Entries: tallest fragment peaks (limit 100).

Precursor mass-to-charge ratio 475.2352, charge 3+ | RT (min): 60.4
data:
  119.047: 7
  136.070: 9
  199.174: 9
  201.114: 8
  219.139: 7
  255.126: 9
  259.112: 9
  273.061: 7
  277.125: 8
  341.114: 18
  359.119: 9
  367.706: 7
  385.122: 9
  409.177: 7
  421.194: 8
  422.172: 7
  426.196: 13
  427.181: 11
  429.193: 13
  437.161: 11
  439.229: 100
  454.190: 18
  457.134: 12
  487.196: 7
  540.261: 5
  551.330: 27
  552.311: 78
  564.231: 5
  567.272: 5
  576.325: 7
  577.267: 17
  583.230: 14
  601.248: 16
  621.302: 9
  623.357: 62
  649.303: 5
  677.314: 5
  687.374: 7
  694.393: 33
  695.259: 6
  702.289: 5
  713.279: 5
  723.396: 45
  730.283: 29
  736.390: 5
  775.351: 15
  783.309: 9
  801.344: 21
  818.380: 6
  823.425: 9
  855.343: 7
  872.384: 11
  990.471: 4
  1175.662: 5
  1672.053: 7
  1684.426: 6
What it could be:
1. ENDLEEAALYTR (prob. 99%)
Molecular formula: C60H94N16O24
Error: +14.8 ppm
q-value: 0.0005
Stretches of unproven order: E1-D3, L4-E5, Y10-R12
Peak annotations: 439.229 [y3], 552.311 [y4], 623.357 [y5], 694.393 [y6], 823.425 [y7], 359.119 [b3], 601.248 [b5], 730.283 [b6], 341.114 [b3-H2O], 454.190 [b4-H2O], 583.230 [b5-H2O], 783.309 [b7-H2O], 855.343 [b8-NH3], 702.289 [a6]

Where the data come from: Organism: Arabidopsis thaliana. The protease used was trypsin. The peptides were measured on TripleTOF 5600.